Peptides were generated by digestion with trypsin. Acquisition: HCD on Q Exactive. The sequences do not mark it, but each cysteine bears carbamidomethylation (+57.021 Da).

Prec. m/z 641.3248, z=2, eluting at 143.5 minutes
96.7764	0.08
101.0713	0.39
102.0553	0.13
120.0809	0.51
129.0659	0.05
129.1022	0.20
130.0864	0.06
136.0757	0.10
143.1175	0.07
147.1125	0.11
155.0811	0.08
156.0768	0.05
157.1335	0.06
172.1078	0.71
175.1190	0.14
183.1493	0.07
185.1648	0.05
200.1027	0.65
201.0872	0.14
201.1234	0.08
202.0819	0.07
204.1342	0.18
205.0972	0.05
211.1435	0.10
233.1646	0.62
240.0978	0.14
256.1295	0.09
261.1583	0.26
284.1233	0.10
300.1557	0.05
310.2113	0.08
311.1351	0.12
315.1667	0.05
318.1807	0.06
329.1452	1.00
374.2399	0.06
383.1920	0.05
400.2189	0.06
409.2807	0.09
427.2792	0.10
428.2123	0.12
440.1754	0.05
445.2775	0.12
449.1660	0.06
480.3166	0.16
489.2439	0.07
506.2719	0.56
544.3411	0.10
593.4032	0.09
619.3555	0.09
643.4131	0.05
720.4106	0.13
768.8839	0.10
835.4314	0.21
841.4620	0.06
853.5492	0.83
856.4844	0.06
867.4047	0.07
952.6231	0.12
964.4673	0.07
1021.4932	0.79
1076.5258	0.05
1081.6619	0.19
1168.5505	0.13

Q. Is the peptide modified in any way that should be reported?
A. Nope.

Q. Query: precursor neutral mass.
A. 1280.635 Da, where the mass equals 2 times (m/z − 1.00728).

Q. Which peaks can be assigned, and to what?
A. y1 at 175.1190; y4 at 506.2719; y5 at 619.3555; y6 at 720.4106; y7 at 835.4314; y8 at 964.4673; y9 at 1021.4932; y10 at 1168.5505; b2 at 261.1583; b3 at 318.1807; y4-NH3 at 489.2439; a2 at 233.1646; internal FGED at 449.1660; imm E at 102.0553; imm F at 120.0809; imm Y at 136.0757

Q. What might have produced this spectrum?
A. {"IFGEDTIPYAR": 0.99}

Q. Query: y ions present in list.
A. y1, y4, y5, y6, y7, y8, y9 and y10.

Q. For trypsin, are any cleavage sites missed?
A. Missed cleavages: none.

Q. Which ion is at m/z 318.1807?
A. The peak at m/z 318.1807 is the ion b3, which here means the first 3 residues (IFG), charge 1+.

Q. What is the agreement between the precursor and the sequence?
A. The computed m/z is 641.3273; the error is therefore -3.9 ppm.